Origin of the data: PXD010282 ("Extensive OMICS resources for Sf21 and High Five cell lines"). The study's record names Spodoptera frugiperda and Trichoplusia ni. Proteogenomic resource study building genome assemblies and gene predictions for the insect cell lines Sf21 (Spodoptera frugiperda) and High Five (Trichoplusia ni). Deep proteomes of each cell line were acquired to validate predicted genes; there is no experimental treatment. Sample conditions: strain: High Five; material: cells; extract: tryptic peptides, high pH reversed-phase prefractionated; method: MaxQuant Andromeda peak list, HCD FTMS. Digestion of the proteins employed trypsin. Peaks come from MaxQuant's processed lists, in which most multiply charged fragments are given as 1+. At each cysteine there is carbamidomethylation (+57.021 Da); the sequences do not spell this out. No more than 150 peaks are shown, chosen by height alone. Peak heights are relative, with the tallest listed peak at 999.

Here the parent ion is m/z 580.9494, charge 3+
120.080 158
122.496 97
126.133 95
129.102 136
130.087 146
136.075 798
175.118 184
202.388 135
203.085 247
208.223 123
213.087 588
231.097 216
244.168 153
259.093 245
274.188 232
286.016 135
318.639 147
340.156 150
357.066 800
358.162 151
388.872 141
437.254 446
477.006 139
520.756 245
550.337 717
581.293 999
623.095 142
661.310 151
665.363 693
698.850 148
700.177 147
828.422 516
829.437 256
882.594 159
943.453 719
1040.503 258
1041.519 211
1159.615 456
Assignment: EEVITEPDYDLYVR
Match probability: 99%
Mods: none; Elemental formula: C78H117N17O28; Cleavages seen: 10 of 13; Measured neutral mass: 1739.826 Da; Residues whose order the peaks leave open: I4-E6
Explained peaks:
Imm-Y	136.08
y(1)	175.12
int. PD	213.09
a(2)	231.10
b(2)	259.09
y(2)	274.19
b(3)-18	340.16
b(3)	358.16
y(3)	437.25
y(8)^2	520.76
y(4)	550.34
y(5)	665.36
y(6)	828.42
y(7)	943.45
y(8)	1040.50